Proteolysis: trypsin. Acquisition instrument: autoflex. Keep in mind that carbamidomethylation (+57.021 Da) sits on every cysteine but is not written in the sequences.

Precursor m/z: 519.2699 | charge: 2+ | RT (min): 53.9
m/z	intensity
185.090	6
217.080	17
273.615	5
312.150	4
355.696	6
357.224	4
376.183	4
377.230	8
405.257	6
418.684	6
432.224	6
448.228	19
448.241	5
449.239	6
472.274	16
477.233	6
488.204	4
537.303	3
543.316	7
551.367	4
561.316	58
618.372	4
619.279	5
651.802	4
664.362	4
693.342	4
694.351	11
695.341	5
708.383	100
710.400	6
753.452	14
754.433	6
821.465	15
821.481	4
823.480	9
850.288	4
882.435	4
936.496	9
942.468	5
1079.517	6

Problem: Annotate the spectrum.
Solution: 448.228 y3 +ICR | 561.316 y4 +I | 708.383 y5 +F | 821.465 y6 +I | 936.496 y7 +D | 217.080 b2 +TD | 477.233 b4 +IF | 312.150 b3-H2O | 449.239 a4 | 376.183 int. DIF

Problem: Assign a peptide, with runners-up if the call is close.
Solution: TDIFIICR - 0.99

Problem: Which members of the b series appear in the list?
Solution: b2 and b4.

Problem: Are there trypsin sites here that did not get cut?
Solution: Missed sites: 0.

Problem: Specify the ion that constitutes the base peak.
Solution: At m/z 708.383: y5, corresponding to the last 5 residues (FIICR), charge 1+.